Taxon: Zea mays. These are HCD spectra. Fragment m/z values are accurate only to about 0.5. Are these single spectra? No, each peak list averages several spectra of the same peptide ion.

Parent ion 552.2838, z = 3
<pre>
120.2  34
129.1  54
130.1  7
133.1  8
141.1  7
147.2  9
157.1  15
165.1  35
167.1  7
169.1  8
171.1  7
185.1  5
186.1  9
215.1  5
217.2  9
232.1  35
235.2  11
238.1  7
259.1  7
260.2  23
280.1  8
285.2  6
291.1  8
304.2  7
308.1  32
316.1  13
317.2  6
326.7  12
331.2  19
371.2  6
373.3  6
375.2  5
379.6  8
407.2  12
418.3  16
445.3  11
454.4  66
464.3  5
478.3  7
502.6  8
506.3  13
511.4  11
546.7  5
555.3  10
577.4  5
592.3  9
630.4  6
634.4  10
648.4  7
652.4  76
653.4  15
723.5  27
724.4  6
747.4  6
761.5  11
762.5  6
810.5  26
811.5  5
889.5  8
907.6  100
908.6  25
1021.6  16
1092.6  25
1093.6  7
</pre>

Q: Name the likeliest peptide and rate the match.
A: GVFC[+57.0215]VANPSAPHSALK
Estimated confidence: 99%

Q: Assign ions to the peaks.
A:
mz,ion
120.2,imm F
129.1,a2 or y1-H2O
147.2,y1
157.1,b2
260.2,y2
304.2,b3
326.7,y6^2
331.2,y3
418.3,y4
445.3,y9-H2O^2 or y13-H2O^3
454.4,y9^2
464.3,b4
511.4,y10^2
555.3,y5
634.4,y6-H2O or b6
652.4,y6
653.4,y6+i
723.5,y7
724.4,y7+i
810.5,y8
811.5,y8+i
889.5,y9-H2O
907.6,y9
908.6,y9+i
1021.6,y10
1092.6,y11
1093.6,y11+i

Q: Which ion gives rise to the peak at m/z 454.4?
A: That's y9^2 at m/z 454.4, in other words the last 9 residues (PSAPHSALK), charge 2+.

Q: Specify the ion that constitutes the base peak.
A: At m/z 907.6 the ion is y9, which denotes the last 9 residues (PSAPHSALK), charge 1+.

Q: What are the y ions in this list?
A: y1, y2, y3, y4, y5, y6, y7, y8, y9, y10 and y11.